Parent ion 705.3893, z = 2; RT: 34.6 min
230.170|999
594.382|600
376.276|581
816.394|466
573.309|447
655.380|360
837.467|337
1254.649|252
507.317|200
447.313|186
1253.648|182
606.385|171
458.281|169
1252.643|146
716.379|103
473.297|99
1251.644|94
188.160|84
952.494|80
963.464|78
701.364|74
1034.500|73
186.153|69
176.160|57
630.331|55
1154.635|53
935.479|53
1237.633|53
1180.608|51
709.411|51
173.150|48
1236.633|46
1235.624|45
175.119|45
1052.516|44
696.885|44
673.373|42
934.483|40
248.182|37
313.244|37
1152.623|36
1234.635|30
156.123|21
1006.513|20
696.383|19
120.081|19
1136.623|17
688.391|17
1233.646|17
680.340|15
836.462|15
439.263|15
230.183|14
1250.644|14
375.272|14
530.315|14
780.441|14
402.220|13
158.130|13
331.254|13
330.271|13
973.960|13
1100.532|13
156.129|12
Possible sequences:
1. [TMT6plex]-K[Succinyl]DGADFAK[TMT6plex] | 0.90
Molecular formula: C57[13C]8H102N12[15N]2O20 | Precursor mass error: +2.6 ppm | Explained intensity: 61% | Stretches of unproven order: none
Fragment matches:
- imm. F, 120.081
- cleaved tag, 230.170
- y(1), 376.276
- y(2), 447.313
- b(1), 458.281
- b(2), 573.309
- y(3), 594.382
- b(3), 630.331
- a(4), 673.373
- parent-H2O++, 696.383
- b(4), 701.364
- y(4), 709.411
- y(5), 780.441
- b(5), 816.394
- y(6), 837.467
- y(7)-H2O, 934.483
- y(7), 952.494
- b(6), 963.464
- b(7), 1034.500

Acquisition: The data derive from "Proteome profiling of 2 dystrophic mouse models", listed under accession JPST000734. Biological source: Mus musculus. Sample details: strain: C57BL/6 background; material: tibialis anterior muscle; health: mixed: healthy and Duchenne muscular dystrophy models; multiplexed genotypes: wild type, mdx, mdx52 (3 mice each); fraction: IEF fraction 18. Proteins were subjected to digestion with trypsin. Spectra were acquired by HCD fragmentation; the instrument was Q Exactive.